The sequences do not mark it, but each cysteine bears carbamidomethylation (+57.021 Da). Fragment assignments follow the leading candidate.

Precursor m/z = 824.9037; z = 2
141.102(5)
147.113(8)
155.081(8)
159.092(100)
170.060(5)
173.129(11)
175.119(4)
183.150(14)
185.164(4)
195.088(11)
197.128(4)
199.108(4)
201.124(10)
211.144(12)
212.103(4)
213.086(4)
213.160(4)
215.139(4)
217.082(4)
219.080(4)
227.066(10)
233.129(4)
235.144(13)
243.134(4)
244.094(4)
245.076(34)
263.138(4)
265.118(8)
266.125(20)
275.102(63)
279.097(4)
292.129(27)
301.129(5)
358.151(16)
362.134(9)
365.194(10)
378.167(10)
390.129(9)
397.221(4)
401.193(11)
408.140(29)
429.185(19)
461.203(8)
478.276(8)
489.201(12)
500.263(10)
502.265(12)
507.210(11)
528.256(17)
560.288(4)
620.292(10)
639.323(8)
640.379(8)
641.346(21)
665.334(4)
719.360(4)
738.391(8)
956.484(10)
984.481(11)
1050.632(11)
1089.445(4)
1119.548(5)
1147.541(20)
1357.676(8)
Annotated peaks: imm W = 159.092 | int PI-CO = 183.150 | int VL-CO = 185.164 | int GH = 195.088 | int PI = 211.144 | int VL = 213.160 | a(2) = 217.082 | b(2)-H2O = 227.066 | int YV-CO = 235.144 | b(2) = 245.076 | int YV = 263.138 | int AGH = 266.125 | int DY = 279.097 | y(2) = 292.129 | int HY = 301.129 | int GHY = 358.151 | int VAGH = 365.194 | int DYV = 378.167 | b(3)-H2O = 390.129 | int PIW = 397.221 | b(3) = 408.140 | int AGHY = 429.185 | b(4)-H2O = 489.201 | y(4) = 502.265 | b(4) = 507.210 | int YPIW = 560.288 | b(5) = 620.292 | y(5) = 665.334 | b(6) = 719.360 | a(9) = 956.484 | b(9) = 984.481 | a(10) = 1119.548 | b(10) = 1147.541 | b(12) = 1357.676
Hits:
- EDYVLVAGHYPIWS - 99%
Chemical formula: C79H109N17O22 | Mass error: -0.3 ppm | Cleavages seen: 8 of 13 | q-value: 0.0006 | Source protein: Tartrate-resistant acid phosphatase type 5 (ACP5, F6WFF6) | Peptide ends: one end was not made by the enzyme | Order not fixed by the main ion series: E1-D2, A7-H9, P11-I12, W13-S14

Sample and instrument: Origin (species): Equus caballus. The study examines systemic proteome changes in early equine pregnancy by comparing blood plasma from pregnant and non-pregnant Thoroughbred mares at day 14 after ovulation. Plasma results were aligned with proteomes of uterine fluid (histotroph) and conceptus yolk sac fluid from 14-day pregnant mares. Enzyme: trypsin. The technique used to fragment the peptides was HCD.